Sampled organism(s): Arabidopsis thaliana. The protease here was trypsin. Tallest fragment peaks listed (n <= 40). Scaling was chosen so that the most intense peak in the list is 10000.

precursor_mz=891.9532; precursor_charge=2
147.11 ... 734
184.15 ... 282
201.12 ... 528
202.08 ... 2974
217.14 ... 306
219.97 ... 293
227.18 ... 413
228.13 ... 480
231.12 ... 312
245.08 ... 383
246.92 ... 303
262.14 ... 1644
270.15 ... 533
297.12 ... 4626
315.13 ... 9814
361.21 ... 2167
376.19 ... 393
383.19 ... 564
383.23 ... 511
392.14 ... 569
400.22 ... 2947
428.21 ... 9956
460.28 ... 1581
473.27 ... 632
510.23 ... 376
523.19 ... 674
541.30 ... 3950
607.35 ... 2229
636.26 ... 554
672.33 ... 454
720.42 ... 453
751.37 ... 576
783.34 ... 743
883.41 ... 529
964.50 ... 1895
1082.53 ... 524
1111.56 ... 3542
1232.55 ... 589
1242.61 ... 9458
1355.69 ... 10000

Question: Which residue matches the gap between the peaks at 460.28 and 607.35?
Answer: The spacing comes out at 147.07. That corresponds to phenylalanine (F), residue mass 147.07.

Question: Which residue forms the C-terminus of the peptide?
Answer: That is lysine (K).

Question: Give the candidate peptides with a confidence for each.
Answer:
1. [+42.0106]-ASNIIMFEDIFVVDK: 99%

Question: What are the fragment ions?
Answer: 147.11 y(1), 202.08 internal SN, 228.13 internal NI, 245.08 internal ED, 262.14 y(2), 297.12 b(3)-H2O, 315.13 b(3), 361.21 y(3), 392.14 internal FED, 400.22 a(4), 428.21 b(4), 460.28 y(4), 523.19 internal MFED, 541.30 b(5), 607.35 y(5), 672.33 b(6), 964.50 y(8), 1111.56 y(9), 1242.61 y(10), 1355.69 y(11)

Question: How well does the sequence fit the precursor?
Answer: The calculated m/z is 891.9528, so the error is +0.5 ppm.

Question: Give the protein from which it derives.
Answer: DNA-directed RNA polymerases II, IV and V subunit 8B (NRPB8B, Q9M1A8), residues 2 to 16.

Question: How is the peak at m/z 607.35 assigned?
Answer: The ion y(5) gives the peak at m/z 607.35; it corresponds to the last 5 residues (FVVDK), charge 1+.

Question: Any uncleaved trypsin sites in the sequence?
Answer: No, none.